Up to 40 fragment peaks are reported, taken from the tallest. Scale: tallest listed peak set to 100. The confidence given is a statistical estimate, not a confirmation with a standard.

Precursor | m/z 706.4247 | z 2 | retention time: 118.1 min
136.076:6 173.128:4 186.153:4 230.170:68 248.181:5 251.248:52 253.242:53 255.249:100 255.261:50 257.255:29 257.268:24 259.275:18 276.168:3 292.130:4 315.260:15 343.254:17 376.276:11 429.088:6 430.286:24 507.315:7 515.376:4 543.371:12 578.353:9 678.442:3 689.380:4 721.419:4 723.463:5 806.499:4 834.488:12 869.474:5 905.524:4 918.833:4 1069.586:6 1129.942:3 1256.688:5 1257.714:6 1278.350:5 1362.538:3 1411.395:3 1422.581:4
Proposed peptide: [TMT6plex]-ISIYQAMK[TMT6plex]
Confidence in the match: toss-up, 50%
Other candidates: [TMT6plex]-LSIYQAMK[TMT6plex] - toss-up, 50%
These differ only by I and L, which have the same mass.
Neutral mass: 1410.835 Da
Fragment annotation (best match):
  136.076 imm(Y)
  230.170 tag ion
  315.260 a1
  343.254 b1
  376.276 y1
  430.286 b2
  507.315 y2
  515.376 a3
  543.371 b3
  578.353 y3
  689.380 y4-NH3
  806.499 a5
  834.488 b5
  869.474 y5
  905.524 b6
  1069.586 y7

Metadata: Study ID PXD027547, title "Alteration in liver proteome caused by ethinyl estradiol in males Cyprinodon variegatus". The sample material stems from Cyprinodon variegatus. Experimental condition: run type: fraction series; material: liver; sex: male; TMT mix: 5 ethinyl estradiol 100 ng/L pools and 5 solvent control (DMSO) pools; time: 7 days exposure. Digestion was done with trypsin. Instrument of acquisition: LTQ Orbitrap Elite.